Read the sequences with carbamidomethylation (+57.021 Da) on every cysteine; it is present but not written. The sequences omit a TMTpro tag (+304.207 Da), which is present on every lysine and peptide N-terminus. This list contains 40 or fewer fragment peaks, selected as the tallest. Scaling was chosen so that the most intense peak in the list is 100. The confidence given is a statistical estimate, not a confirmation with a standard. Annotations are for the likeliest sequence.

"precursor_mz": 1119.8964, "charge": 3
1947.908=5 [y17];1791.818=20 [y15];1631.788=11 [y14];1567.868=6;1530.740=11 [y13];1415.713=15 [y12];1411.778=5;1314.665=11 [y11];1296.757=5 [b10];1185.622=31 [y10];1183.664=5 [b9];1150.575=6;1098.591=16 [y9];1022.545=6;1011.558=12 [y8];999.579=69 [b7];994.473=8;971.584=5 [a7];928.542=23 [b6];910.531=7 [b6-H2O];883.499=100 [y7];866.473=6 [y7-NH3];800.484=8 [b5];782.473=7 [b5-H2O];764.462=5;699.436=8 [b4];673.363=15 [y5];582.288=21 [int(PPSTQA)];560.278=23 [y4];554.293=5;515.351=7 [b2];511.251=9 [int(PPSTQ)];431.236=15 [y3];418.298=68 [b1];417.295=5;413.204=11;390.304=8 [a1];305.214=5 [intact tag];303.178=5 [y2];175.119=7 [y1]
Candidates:
  LPPSTQAPSINGVCTDTESSQPLLEQQR (very strong, 99%)
Modifications: only the fixed ones | Elemental formula: C135[13C]7H234N38[15N]2O51S | Matched intensity: 91% | Backbone bonds with an ion: 23 of 27 | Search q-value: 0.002 | Organism: Rattus norvegicus

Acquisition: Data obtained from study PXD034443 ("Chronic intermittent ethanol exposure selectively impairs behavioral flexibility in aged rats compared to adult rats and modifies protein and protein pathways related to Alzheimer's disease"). Derived from Rattus norvegicus. The protease used was trypsin. The experiment used Q Exactive HF as its mass spectrometer.